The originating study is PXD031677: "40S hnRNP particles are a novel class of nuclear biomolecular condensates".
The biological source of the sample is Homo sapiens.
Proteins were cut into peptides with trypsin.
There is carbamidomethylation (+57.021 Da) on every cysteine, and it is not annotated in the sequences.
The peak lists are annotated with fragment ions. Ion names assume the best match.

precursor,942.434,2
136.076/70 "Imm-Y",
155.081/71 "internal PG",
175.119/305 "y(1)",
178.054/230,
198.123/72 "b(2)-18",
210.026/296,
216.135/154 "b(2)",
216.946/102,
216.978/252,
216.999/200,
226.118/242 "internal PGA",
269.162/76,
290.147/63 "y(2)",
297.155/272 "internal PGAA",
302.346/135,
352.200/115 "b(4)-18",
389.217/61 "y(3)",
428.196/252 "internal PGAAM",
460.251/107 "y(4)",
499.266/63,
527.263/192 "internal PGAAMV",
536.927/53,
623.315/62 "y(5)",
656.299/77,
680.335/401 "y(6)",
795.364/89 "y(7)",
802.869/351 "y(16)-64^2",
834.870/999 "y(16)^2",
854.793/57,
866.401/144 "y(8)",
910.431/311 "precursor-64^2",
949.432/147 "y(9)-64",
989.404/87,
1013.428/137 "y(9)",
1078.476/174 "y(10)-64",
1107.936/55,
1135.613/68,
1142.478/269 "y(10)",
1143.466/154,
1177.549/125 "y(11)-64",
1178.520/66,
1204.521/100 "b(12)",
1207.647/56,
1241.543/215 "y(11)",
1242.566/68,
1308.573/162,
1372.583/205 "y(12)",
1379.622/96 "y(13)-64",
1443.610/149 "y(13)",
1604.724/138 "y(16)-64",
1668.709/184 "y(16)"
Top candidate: SKPGAAMVEM[Oxidation]ADGYAVDR (prob. 99%)
Modified residues: oxidation on M10 | Molecular formula: C78H126N22O28S2 | Share of listed intensity explained: 74% | Cleavages seen: 14 of 17 | Residues whose order the peaks leave open: S1-K2, P3-A5